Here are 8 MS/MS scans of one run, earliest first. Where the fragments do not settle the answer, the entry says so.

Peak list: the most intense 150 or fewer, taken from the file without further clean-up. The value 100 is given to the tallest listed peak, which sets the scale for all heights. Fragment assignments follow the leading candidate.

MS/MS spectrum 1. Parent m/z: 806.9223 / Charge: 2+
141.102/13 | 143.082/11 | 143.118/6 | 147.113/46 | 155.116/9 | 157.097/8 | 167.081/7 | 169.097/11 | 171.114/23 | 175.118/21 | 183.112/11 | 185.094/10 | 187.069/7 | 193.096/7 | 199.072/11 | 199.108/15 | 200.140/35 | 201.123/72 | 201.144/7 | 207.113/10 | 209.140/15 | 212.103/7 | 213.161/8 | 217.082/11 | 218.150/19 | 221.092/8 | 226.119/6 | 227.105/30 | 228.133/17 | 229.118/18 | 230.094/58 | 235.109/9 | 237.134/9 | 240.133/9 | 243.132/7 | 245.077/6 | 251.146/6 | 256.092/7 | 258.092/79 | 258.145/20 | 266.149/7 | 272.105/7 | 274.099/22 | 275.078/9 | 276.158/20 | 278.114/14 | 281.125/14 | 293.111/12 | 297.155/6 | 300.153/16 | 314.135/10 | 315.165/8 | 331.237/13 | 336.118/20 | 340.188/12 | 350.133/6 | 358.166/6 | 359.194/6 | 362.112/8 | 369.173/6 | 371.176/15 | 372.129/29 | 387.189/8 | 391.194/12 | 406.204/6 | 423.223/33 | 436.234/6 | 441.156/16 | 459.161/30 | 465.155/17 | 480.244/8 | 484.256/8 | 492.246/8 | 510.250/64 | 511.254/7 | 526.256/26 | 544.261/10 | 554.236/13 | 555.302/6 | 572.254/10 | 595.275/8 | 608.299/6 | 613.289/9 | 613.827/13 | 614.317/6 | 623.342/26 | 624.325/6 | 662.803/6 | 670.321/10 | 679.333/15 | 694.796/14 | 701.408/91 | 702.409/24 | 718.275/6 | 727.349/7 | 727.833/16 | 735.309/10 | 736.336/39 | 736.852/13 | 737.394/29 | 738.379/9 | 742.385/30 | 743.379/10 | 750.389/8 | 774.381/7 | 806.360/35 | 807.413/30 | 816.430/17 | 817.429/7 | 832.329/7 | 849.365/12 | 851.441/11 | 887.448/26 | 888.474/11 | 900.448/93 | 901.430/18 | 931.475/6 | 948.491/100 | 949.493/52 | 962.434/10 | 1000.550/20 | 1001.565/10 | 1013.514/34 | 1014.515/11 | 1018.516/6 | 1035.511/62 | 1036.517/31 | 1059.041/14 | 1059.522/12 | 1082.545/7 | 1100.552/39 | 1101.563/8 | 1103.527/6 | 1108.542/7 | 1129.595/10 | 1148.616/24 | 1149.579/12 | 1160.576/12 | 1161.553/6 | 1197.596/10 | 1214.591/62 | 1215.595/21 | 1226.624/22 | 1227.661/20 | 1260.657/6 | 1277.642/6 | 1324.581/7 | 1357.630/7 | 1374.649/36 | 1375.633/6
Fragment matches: 147.113 y1 +K, 218.150 y2 +A, 331.237 y3 +L, 701.408 y6 +PC[+71.0371]V, 816.430 y7 +D, 887.448 y8 +A, 1000.550 y9 +L, 1129.595 y10 +E, 1226.624 y11 +P, 613.827 y11²⁺, 750.389 y14²⁺ +GES, 171.114 b2 +LG, 300.153 b3 +E, 387.189 b4 +S, 613.289 b6 +PE, 200.140 y2-H2O, 201.123 y2-NH3, 369.173 b4-H2O, 595.275 b6-H2O, 143.118 a2, 359.194 a4, 201.144 y2-H2O M+1, 702.409 y6 M+1, 817.429 y7 M+1
Top candidate: LGESPELADPC[+71.0371]VLAK 0.70; anything else 0.30
Measured neutral mass: 1611.830 Da

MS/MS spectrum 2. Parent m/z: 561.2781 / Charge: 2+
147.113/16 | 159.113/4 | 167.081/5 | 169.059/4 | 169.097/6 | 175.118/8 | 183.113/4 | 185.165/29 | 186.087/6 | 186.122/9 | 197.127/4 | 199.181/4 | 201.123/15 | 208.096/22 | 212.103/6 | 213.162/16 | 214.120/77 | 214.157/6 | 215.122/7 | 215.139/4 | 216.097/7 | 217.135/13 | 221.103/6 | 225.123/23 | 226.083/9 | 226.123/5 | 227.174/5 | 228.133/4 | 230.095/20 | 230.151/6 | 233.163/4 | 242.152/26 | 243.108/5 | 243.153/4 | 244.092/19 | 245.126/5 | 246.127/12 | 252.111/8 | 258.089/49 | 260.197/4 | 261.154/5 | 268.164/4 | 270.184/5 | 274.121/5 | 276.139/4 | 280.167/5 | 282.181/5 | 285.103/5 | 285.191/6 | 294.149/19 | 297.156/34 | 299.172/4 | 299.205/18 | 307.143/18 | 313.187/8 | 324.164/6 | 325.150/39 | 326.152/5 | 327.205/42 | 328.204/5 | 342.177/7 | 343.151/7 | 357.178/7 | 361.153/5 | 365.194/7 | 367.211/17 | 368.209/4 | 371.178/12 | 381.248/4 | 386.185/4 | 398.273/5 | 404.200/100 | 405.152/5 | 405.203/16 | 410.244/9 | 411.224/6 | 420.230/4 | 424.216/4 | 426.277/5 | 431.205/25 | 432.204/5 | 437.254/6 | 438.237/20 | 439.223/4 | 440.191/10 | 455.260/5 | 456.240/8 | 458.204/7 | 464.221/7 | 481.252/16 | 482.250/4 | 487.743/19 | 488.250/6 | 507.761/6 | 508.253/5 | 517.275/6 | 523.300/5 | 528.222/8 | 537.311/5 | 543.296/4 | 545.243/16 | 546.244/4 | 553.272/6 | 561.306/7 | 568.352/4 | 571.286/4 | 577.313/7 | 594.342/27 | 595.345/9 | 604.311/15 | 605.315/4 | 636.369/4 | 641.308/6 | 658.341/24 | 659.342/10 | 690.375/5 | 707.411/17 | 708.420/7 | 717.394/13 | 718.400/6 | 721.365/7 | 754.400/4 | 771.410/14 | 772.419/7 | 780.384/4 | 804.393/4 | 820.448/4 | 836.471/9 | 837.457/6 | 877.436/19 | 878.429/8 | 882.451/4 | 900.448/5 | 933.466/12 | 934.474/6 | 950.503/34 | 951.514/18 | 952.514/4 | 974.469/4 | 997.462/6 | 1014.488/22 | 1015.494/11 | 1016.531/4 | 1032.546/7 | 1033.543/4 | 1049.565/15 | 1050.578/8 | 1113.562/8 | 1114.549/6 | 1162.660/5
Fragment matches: 147.113 y1 +K, 307.143 y2 +C[+57.0215], 404.200 y3 +P, 517.275 y4 +I, 604.311 y5 +S, 717.394 y6 +L, 877.436 y7 +C[+57.0215], 439.223 y7²⁺, 974.469 y8 +P, 487.743 y8²⁺, 245.126 b2 +FP, 405.152 b3 +C[+57.0215], 386.185 y3-H2O, 294.149 y5-NH3²⁺, 217.135 a2, 405.203 y3 M+1, 605.315 y5 M+1, 718.400 y6 M+1
Top candidate: FPC[+57.0215]LSIPC[+57.0215]K 0.99
Modified residues: carbamidomethylation on C3 and carbamidomethylation on C8
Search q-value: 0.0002
Measured neutral mass: 1120.542 Da

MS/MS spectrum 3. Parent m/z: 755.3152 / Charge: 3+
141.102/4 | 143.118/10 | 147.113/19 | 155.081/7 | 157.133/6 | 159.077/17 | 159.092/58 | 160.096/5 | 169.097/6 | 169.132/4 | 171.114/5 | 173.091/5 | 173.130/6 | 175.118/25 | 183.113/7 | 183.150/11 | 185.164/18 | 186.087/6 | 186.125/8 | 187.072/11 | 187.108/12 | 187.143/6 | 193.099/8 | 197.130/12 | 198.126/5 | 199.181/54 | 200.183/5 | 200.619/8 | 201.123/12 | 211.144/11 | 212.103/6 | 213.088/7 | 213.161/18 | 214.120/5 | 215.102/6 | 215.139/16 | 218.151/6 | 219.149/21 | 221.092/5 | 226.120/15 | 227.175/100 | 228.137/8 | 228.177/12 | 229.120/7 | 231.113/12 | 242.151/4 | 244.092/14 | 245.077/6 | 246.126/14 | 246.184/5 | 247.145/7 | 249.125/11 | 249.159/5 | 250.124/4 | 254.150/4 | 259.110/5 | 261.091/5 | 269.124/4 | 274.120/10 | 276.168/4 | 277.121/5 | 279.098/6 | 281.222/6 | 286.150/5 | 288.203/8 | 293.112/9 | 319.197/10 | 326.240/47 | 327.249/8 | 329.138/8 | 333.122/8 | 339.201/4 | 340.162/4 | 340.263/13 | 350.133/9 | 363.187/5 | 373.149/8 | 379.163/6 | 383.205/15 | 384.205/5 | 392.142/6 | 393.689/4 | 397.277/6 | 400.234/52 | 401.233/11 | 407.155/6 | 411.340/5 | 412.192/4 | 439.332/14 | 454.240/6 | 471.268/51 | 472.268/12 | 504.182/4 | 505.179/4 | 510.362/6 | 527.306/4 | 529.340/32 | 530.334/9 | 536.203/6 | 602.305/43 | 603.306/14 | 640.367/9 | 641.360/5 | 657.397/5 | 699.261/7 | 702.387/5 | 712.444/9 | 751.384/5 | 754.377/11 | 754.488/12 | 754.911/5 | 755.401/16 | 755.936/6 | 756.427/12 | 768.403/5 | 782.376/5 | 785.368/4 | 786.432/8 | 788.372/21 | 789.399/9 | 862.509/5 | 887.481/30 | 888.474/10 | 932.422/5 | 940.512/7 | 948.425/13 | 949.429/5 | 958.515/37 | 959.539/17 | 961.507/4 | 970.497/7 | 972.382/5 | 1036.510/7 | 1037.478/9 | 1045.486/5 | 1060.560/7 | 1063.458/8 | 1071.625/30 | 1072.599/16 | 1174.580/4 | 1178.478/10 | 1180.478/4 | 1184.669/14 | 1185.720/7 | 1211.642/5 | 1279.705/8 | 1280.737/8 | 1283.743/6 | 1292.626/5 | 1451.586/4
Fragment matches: 175.118 y1 +R, 400.234 y3 +PQ, 200.619 y3²⁺, 471.268 y4 +A, 602.305 y5 +M, 788.372 y6 +W, 948.425 y7 +C[+57.0215], 1063.458 y8 +D, 1178.478 y9 +D, 1451.586 y11 +C[+57.0215]I, 187.072 b2 +DA, 244.092 b3 +G, 407.155 b4 +Y, 536.203 b5 +E, 699.261 b6 +Y, 972.382 b8 +LC[+57.0215], 286.150 y2-NH3, 383.205 y3-NH3, 454.240 y4-NH3, 159.077 a2, 379.163 a4, 350.133 internal GYE, 159.092 W immonium, 160.096 W immonium M+1, 384.205 y3-NH3 M+1, 472.268 y4 M+1, 603.306 y5 M+1, 949.429 y7 M+1
Top candidate: DAGYEYLC[+57.0215]IDDC[+57.0215]WMAPQR with an M+1 precursor 0.99
Modified residues: carbamidomethylation on C8 and carbamidomethylation on C12
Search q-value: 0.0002
Measured neutral mass: 2262.924 Da (M+1 peak)

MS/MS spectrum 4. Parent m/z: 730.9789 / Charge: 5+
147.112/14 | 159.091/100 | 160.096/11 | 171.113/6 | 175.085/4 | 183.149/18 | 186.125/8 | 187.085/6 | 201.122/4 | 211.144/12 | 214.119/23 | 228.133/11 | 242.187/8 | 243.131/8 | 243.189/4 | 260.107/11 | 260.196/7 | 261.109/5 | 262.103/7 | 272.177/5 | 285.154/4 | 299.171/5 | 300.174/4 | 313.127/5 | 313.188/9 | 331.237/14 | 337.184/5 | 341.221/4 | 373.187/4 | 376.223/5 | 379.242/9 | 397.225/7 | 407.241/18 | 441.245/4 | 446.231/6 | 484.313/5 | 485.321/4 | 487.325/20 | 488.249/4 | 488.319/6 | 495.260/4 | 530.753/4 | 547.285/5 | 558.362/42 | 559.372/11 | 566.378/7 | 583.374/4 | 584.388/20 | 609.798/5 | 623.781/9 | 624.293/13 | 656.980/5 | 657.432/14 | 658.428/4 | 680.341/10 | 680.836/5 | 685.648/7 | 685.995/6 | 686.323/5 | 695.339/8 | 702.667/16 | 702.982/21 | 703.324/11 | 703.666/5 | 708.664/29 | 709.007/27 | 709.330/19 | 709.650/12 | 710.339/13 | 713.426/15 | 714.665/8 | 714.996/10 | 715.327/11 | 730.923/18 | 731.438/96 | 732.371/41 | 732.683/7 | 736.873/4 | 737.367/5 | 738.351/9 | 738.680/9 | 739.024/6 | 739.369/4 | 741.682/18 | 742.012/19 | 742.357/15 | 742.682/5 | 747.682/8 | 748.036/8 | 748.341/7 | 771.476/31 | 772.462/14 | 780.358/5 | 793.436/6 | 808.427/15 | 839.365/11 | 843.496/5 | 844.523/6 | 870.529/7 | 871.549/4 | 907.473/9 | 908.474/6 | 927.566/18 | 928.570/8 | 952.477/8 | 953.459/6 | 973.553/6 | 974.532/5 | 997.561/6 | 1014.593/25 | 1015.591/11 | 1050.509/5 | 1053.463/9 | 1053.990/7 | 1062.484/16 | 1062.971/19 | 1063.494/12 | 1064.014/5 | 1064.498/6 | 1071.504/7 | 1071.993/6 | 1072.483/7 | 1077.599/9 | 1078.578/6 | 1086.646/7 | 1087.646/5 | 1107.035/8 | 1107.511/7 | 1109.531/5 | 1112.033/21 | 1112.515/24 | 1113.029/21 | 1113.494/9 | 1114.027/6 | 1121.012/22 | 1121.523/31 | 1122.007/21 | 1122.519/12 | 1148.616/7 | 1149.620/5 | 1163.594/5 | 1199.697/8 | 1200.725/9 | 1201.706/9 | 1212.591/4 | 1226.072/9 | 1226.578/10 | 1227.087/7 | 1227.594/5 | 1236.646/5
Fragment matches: 147.112 y1 +K, 260.196 y2 +L, 331.237 y3 +A, 487.325 y5 +GV, 558.362 y6 +A, 657.432 y7 +V, 771.476 y8 +N, 870.529 y9 +V, 927.566 y10 +G, 1014.593 y11 +S, 171.113 b2 +LG, 407.241 b4 +VH, 530.753 b10²⁺, 623.781 b11²⁺ +W, 680.341 b12²⁺ +I, 736.873 b13²⁺ +I, 685.648 b19³⁺, 1071.504 b20²⁺ +S, 714.665 b20³⁺, 1121.012 b21²⁺ +V, 747.682 b21³⁺, 997.561 y11-NH3, 1062.484 b20-H2O²⁺, 1112.033 b21-H2O²⁺, 242.187 a3, 228.133 internal VAG, 285.154 internal NVA, 299.171 internal AGVA, 313.188 internal VNV, 341.221 internal GVAL, 397.225 internal PLW, 159.091 W immonium, 160.096 W immonium M+1, 680.836 b12²⁺ M+1, 714.996 b20³⁺ M+1, 715.327 b20³⁺ M+2, 928.570 y10 M+1, 1015.591 y11 M+1, 1121.523 b21²⁺ M+1
Top candidate: LGVHPTSC[+71.0371]HGWIIGEHGDSSVPLWSGVNVAGVALK 0.65; anything else 0.35
Measured neutral mass: 3649.858 Da

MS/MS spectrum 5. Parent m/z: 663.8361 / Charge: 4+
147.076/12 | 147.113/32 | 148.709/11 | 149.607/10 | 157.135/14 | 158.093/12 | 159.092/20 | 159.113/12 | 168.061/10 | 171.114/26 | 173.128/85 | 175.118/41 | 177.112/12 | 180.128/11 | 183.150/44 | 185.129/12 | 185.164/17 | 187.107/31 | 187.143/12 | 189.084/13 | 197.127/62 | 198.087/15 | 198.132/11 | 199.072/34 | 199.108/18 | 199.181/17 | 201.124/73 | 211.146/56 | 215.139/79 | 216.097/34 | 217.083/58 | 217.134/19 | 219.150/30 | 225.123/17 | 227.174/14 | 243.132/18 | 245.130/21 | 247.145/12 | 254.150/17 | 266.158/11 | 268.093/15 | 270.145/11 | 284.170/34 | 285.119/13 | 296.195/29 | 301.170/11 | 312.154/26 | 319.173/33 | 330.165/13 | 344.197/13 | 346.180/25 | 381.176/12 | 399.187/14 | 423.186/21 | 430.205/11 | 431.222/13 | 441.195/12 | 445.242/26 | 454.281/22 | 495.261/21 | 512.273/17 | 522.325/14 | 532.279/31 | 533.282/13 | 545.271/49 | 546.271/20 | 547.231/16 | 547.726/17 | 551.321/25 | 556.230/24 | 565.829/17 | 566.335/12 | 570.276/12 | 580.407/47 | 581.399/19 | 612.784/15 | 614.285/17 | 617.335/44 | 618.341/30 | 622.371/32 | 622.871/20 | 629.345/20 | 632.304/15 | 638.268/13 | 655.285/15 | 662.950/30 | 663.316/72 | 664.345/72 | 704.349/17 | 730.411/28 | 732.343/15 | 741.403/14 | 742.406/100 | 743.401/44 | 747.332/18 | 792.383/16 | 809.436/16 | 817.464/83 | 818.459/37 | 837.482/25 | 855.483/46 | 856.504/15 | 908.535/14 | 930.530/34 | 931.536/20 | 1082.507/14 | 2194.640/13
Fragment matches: 175.118 y1 +R, 319.173 y3 +SG, 285.119 y5²⁺ +PE[+23.9581], 556.230 y11²⁺, 612.784 y12²⁺ +I, 199.108 b2 +TP, 346.180 b3 +F, 445.242 b4 +V, 532.279 b5 +S, 742.406 b7 +PL, 855.483 b8 +L, 158.093 y1-NH3, 547.231 y11-H2O²⁺, 547.726 y11-NH3²⁺, 837.482 b8-H2O, 908.535 b9-H2O, 171.114 a2, 344.197 internal PFV, 533.282 b5 M+1
Top candidate: TPFVSPLLASQSLSIGNQVGSPESGR and an aluminium ion in place of three protons (+23.958 Da), position not fixed by the fragments 0.40; anything else 0.60
Measured neutral mass: 2651.315 Da

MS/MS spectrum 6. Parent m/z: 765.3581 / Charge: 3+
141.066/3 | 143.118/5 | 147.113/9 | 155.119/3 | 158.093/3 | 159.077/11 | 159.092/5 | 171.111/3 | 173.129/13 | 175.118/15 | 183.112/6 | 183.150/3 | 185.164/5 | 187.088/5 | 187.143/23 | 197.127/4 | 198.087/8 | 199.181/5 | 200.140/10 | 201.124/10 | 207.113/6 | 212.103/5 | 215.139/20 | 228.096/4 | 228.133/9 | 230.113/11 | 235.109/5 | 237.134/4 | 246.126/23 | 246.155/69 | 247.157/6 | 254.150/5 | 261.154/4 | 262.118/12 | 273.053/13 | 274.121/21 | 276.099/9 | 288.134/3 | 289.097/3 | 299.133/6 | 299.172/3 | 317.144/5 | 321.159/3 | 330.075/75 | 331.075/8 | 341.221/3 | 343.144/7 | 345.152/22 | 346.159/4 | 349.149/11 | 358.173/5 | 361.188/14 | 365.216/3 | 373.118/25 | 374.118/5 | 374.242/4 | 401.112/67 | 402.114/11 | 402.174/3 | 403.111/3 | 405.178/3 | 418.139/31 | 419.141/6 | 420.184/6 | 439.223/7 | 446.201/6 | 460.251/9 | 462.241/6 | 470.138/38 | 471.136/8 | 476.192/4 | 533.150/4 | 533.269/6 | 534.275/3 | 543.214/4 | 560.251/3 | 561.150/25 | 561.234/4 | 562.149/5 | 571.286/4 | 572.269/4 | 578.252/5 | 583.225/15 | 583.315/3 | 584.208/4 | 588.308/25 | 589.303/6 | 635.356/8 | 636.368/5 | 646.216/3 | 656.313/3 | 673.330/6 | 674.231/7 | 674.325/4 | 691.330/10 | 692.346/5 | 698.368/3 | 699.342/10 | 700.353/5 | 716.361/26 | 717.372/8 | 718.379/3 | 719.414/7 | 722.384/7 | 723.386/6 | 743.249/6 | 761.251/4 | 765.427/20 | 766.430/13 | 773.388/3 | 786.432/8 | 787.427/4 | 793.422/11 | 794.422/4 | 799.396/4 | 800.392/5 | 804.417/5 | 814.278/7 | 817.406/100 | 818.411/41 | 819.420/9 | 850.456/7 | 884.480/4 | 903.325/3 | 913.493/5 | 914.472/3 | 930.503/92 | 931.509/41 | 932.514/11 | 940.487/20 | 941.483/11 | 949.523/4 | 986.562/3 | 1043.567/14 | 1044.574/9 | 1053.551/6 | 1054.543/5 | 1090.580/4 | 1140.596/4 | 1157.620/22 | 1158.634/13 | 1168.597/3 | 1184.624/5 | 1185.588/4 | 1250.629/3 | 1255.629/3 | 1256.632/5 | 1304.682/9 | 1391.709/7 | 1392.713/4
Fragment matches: 175.118 y1 +R, 246.155 y2 +A, 361.188 y3 +D, 460.251 y4 +V, 588.308 y5 +Q, 716.361 y6 +Q, 817.406 y7 +T, 930.503 y8 +I, 1043.567 y9 +I, 1157.620 y10 +N, 1304.682 y11 +F, 1391.709 y12 +S, 273.053 b2 +C[+39.9949]E, 330.075 b3 +G, 401.112 b4 +A, 561.150 b5 +C[+57.0215], 674.231 b6 +I, 761.251 b7 +S, 903.325 b9 +AA, 158.093 y1-NH3, 571.286 y5-NH3, 698.368 y6-H2O, 699.342 y6-NH3, 799.396 y7-H2O, 800.392 y7-NH3, 1140.596 y10-NH3, 743.249 b7-H2O, 814.278 b8-H2O, 373.118 a4, 533.150 a5, 141.066 internal SA-H2O, 159.077 internal SA, 173.129 internal IS-CO, 183.112 internal IS-H2O, 187.143 internal IT-CO, 197.127 internal IT-H2O, 200.140 internal NI-CO, 201.124 internal IS, 207.113 internal SF-CO, 212.103 internal TQ-H2O, 215.139 internal IT, 228.133 internal NI, 230.113 internal TQ, 235.109 internal SF, 246.126 internal C[+57.0215]I-CO, 262.118 internal FN, 274.121 internal C[+57.0215]I, 289.097 internal GAC[+57.0215], 317.144 internal SAAS, 349.149 internal SFN, 358.173 internal TQQ, 418.139 internal EGAC[+57.0215], 420.184 internal ASFN, 247.157 y2 M+1, 374.118 a4 M+1, 402.114 b4 M+1, 419.141 internal EGAC[+57.0215] M+1, 562.149 b5 M+1, 818.411 y7 M+1, 819.420 y7 M+2, 931.509 y8 M+1, 932.514 y8 M+2, 1044.574 y9 M+1, 1392.713 y12 M+1
Top candidate: C[+39.9949]EGAC[+57.0215]ISAASFNIITQQVDAR 0.75; anything else 0.25
Measured neutral mass: 2293.052 Da

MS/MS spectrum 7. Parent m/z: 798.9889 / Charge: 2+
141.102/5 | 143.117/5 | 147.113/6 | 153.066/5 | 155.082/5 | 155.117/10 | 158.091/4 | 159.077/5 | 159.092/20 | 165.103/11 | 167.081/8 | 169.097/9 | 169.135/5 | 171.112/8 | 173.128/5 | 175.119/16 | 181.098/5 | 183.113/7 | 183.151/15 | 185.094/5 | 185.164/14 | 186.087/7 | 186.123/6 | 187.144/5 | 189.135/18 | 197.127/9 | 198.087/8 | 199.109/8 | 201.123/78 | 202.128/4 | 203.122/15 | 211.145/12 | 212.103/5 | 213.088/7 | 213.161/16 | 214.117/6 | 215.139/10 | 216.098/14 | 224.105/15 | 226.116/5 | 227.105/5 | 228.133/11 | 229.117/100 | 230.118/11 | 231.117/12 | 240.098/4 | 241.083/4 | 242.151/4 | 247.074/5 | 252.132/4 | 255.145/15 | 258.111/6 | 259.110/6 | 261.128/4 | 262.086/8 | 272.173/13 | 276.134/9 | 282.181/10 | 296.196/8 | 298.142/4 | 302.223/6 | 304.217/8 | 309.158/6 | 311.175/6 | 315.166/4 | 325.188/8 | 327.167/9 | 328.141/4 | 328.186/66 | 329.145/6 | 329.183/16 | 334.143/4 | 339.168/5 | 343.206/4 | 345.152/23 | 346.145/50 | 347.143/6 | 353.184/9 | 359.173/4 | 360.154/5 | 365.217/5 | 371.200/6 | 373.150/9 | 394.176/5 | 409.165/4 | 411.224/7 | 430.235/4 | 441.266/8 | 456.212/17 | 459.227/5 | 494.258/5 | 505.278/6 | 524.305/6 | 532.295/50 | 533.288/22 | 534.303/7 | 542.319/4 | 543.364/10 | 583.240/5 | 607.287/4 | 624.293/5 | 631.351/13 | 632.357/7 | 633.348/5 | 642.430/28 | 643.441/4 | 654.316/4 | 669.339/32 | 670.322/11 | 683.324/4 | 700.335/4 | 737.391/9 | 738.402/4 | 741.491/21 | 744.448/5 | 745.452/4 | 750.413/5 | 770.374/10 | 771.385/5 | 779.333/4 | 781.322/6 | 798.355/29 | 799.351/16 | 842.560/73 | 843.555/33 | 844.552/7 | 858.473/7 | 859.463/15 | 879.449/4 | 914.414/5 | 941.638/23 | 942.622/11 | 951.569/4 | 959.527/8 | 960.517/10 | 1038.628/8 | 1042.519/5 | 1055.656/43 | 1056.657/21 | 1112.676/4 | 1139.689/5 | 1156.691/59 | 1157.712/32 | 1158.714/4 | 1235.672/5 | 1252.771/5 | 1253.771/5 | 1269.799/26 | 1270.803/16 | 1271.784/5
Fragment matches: 189.135 y1 +R[+14.0157], 302.223 y2 +L, 543.364 y4 +QL, 642.430 y5 +V, 741.491 y6 +V, 842.560 y7 +T, 1055.656 y9 +NV, 1156.691 y10 +T, 1269.799 y11 +L, 229.117 b2 +DI, 328.186 b3 +V, 441.266 b4 +L, 542.319 b5 +T, 1038.628 y9-NH3, 1139.689 y10-NH3, 1252.771 y11-NH3, 524.305 b5-H2O, 201.123 a2, 315.166 internal TNV, 329.183 internal LTN, 202.128 a2 M+1, 230.118 b2 M+1, 1056.657 y9 M+1, 1253.771 y11-NH3 M+1, 1270.803 y11 M+1
Top candidate: DIVLTNVTVVQLLR[+14.0157] 0.85; anything else 0.15
Modified residues: methylation on R14
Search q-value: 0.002
Measured neutral mass: 1595.963 Da

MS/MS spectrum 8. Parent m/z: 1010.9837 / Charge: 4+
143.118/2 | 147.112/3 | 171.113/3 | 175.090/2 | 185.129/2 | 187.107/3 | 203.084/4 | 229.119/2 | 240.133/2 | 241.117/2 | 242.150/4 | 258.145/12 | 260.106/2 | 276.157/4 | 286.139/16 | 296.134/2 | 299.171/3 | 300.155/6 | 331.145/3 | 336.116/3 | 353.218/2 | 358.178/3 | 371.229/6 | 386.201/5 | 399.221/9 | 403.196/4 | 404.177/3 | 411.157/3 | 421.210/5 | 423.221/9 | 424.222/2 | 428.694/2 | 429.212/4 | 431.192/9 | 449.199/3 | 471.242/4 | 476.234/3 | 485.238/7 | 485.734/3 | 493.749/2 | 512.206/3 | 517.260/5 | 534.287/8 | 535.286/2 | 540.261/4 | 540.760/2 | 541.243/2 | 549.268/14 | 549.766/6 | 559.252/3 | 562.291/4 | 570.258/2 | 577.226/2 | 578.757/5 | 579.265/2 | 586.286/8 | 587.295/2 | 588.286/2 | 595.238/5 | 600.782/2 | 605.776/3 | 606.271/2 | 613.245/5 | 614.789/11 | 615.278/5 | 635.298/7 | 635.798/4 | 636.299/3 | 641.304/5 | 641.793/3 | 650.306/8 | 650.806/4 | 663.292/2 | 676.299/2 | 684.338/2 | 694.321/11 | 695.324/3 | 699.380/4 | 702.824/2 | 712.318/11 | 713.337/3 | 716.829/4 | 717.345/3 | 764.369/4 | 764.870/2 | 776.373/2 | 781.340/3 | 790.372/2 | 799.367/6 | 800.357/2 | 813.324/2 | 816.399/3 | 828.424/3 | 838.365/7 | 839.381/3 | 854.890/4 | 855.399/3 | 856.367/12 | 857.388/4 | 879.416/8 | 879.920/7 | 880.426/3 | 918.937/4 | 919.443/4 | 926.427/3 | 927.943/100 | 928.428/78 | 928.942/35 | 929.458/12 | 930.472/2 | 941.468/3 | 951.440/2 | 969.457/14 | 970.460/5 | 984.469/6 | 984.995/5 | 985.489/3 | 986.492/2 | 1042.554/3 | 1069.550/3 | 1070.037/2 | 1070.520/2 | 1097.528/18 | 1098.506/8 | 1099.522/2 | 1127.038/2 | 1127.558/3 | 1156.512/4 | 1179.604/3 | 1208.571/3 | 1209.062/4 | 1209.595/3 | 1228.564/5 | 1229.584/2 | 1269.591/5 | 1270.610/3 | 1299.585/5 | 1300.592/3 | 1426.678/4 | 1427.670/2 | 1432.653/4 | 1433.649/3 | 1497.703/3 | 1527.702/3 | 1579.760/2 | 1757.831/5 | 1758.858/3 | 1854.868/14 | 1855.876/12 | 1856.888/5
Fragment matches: 147.112 y1 +K, 276.157 y2 +E, 423.221 y3 +F, 586.286 y4 +Y, 699.380 y5 +L, 828.424 y6 +E, 929.458 y7 +T, 1042.554 y8 +L, 1179.604 y9 +H, 1426.678 y11 +SC[+57.0215], 476.234 y11³⁺, 1497.703 y12 +A, 1757.831 y14 +PY, 879.416 y14²⁺, 1854.868 y15 +P, 927.943 y15²⁺, 984.469 y16²⁺ +L, 1069.550 y18²⁺ +GL, 296.134 b3 +SAH, 411.157 b4 +D, 512.206 b5 +T, 712.318 b7 +TV, 799.367 b8 +S, 856.367 b9 +G, 428.694 b9²⁺, 969.457 b10 +L, 485.238 b10²⁺, 1097.528 b11 +Q, 549.268 b11²⁺, 1228.564 b12 +M, 614.789 b12²⁺, 1299.585 b13 +A, 650.306 b13²⁺, 1527.702 b15 +LD, 764.369 b15²⁺, 258.145 y2-H2O, 918.937 y15-H2O²⁺, 595.238 b6-H2O, 694.321 b7-H2O, 781.340 b8-H2O, 838.365 b9-H2O, 951.440 b10-H2O, 540.261 b11-H2O²⁺, 605.776 b12-H2O²⁺, 641.304 b13-H2O²⁺, 641.793 b13-NH3²⁺, 941.468 a10, 143.118 internal GL-CO, 171.113 internal GL, 175.090 internal MA-CO, 185.129 internal AL, 187.107 internal VS, 203.084 internal MA, 229.119 internal LD, 242.150 internal LQ, 260.106 internal QM, 299.171 internal GLQ, 300.155 internal ALD, 331.145 internal QMA, 358.178 internal PPY, 399.221 internal ALDV, 424.222 internal LYF, 429.212 internal PPYA, 540.760 b11-H2O²⁺ M+1, 549.766 b11²⁺ M+1, 587.295 y4 M+1, 650.806 b13²⁺ M+1, 695.324 b7-H2O M+1, 764.870 b15²⁺ M+1, 879.920 y14²⁺ M+1, 880.426 y14²⁺ M+2, 919.443 y15-H2O²⁺ M+1, 970.460 b10 M+1, 1300.592 b13 M+1, 1427.670 y11 M+1, 1855.876 y15 M+1, 1856.888 y15 M+2
Top candidate: SAHDTTVSGLQMALDVYNGLLPPYASC[+57.0215]HLTELYFEK 0.99
Modified residues: carbamidomethylation on C27
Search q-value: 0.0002
Measured neutral mass: 4039.906 Da

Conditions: The sample material stems from Homo sapiens. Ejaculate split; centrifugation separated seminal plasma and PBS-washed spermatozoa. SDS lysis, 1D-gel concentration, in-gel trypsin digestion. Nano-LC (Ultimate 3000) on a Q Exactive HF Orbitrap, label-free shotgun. Sample details: material: whole ejaculate; clinical group: healthy normozoospermic fertile. The proteins underwent trypsin digestion. The instrument was Q Exactive HF.